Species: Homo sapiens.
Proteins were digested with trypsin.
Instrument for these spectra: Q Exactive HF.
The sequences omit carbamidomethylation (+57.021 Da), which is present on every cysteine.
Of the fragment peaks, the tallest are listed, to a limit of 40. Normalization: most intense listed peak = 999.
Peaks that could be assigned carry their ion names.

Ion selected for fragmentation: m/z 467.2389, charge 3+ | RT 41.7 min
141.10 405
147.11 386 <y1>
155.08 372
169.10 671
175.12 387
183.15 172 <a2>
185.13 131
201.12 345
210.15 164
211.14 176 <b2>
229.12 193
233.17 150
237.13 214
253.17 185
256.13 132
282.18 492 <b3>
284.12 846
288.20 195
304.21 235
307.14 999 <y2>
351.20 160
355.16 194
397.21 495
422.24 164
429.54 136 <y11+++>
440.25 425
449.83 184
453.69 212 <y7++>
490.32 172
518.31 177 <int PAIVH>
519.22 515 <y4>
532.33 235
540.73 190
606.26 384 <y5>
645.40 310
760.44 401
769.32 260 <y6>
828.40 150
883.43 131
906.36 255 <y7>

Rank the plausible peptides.
IPAIVHYSPDCK (very high, 99%)